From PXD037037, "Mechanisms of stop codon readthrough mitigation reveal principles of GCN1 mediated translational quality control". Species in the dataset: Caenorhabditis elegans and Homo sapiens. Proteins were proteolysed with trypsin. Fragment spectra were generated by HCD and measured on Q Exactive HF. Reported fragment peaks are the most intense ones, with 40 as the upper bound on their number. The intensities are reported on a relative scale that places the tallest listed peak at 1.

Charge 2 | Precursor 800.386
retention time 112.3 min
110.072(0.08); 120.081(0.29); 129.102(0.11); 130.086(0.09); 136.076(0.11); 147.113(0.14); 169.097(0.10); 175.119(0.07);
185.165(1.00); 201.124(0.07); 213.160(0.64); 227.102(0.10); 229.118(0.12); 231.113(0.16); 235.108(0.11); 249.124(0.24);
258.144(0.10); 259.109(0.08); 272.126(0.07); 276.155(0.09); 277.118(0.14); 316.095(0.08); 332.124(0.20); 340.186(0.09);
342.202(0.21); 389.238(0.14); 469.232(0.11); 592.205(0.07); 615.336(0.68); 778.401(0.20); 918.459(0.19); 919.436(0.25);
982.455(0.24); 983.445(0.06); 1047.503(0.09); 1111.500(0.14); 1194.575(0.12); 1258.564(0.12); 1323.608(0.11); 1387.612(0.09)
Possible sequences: {"LVEFEGM[Oxidation]YPELEK": 0.99}
Formula: C73H110N14O24S | Explained intensity: 82% | Cleavages seen: 9 of 12 | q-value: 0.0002 | Source protein: Guanosine-3',5'-bis(diphosphate) 3'-pyrophosphohydrolase MESH1 (CELE_ZK909.3, O18307) | Residues: 10-22 | Organism: Caenorhabditis elegans | Precursor neutral mass: 1598.757 Da
Labelled peaks:
147.113 → y_1
276.155 → y_2
389.238 → y_3
615.336 → y_5
778.401 → y_6
982.455 → y_8
1111.500 → y_9
1258.564 → y_10
1387.612 → y_11
213.160 → b_2
342.202 → b_3
129.102 → y_1-H2O
130.086 → y_1-NH3
258.144 → y_2-H2O
918.459 → y_8-CH4SO
1047.503 → y_9-CH4SO
1194.575 → y_10-CH4SO
1323.608 → y_11-CH4SO
185.165 → a_2
201.124 → int(VE-CO)
227.102 → int(PE)
229.118 → int(VE)
249.124 → int(EF-CO)
259.109 → int(EF-H2O)
277.118 → int(EF)
340.186 → int(PEL)
469.232 → int(PELE)
120.081 → imm. F
136.076 → imm. Y